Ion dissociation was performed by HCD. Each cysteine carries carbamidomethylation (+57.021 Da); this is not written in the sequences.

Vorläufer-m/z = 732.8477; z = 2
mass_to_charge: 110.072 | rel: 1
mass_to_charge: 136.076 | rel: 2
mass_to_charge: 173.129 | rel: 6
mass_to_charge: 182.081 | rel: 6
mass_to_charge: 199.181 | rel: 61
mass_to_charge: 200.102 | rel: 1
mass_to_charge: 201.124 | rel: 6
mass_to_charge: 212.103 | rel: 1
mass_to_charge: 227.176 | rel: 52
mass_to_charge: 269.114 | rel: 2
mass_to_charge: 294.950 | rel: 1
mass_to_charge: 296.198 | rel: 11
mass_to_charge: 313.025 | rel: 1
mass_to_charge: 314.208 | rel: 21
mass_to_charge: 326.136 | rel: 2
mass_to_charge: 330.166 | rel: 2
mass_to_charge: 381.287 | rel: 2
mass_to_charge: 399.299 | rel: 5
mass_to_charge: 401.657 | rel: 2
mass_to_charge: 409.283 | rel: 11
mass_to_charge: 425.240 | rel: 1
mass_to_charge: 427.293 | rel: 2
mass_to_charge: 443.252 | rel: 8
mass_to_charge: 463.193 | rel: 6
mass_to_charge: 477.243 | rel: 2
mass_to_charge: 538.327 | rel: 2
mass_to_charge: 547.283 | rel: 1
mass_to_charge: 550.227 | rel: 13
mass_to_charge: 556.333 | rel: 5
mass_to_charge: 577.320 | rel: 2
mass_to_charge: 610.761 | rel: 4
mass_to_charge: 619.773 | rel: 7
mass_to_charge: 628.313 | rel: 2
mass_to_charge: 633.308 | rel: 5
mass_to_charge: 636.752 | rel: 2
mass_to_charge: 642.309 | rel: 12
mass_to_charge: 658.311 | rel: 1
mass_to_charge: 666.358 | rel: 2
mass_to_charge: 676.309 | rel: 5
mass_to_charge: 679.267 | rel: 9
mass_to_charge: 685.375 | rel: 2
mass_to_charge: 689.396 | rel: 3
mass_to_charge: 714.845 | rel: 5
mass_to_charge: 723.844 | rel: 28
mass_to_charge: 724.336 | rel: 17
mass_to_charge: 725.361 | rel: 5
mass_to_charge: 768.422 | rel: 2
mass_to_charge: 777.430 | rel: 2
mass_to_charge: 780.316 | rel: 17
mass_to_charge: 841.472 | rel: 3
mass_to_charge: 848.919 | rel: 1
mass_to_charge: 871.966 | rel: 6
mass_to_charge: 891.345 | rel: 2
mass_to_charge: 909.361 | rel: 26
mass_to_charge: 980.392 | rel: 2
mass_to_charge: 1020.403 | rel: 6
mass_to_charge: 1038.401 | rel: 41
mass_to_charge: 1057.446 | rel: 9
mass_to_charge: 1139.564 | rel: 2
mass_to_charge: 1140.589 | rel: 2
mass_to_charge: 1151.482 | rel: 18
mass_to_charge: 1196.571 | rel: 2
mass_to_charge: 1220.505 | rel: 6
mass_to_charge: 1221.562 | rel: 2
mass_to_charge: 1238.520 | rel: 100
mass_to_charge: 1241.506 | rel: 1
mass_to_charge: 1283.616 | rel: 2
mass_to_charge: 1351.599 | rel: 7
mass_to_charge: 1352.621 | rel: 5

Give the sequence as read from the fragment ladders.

A neutral mass of 1463.681 Da follows from the precursor at m/z 732.8477 with charge 2+.

The y ladder begins at 19.018 (water plus a proton) and is read from the C-terminus:
y1 182.081: +163.063 = Y
y2 269.114: +87.033 = S
y3 326.136: +57.022 = G
y4 463.193: +137.057 = H
y5 550.227: +87.034 = S
y6 679.267: +129.040 = E
y7 780.316: +101.049 = T
y8 909.361: +129.045 = E
y9 1038.401: +129.040 = E
y10 1151.482: +113.081 = L/I
y11 1238.520: +87.038 = S
y12 1351.599: +113.079 = L/I
Final y -> MH+: 113.09 = L/I

The b series is read from the N-terminus and starts from a proton (1.007):
b2 227.176: +226.169 = tentatively L/I + L/I
b3 314.208: +87.032 = S
b4 427.293: +113.085 = L/I
b5 556.333: +129.040 = E
b6 685.375: +129.042 = E
b 1139.564: +454.189 = a gap that this step does not resolve
b 1196.571: +57.007 = G
b 1283.616: +87.045 = S
Interval from the last b ion to the full peptide (MH+ less H2O): 163.06 = Y

Calculated mass 1463.678 Da; matched peptide ILSLEETESHGSY. Telling L from I takes more than these masses.

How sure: 0.99
Fragment ions: 182.081 y1 +Y; 269.114 y2 +S; 326.136 y3 +G; 463.193 y4 +H; 550.227 y5 +S; 679.267 y6 +E; 780.316 y7 +T; 909.361 y8 +E; 1038.401 y9 +E; 1151.482 y10 +L; 1238.520 y11 +S; 1351.599 y12 +L; 676.309 y12(2+); 227.176 b2 +IL; 314.208 b3 +S; 427.293 b4 +L; 556.333 b5 +E; 685.375 b6 +E; 1139.564 b10; 1196.571 b11 +G; 1283.616 b12 +S; 642.309 b12(2+); 891.345 y8-H2O; 1020.403 y9-H2O; 1220.505 y11-H2O; 610.761 y11-H2O(2+); 296.198 b3-H2O; 409.283 b4-H2O; 538.327 b5-H2O; 768.422 b7-H2O; 633.308 b12-H2O(2+); 199.181 a2; 399.299 a4; 723.844 p-H2O(2+); 724.336 p-NH3(2+); 173.129 int LS-CO; 201.124 int LS; 330.166 int SLE; 443.252 int LSLE; 110.072 imm. H; 136.076 imm. Y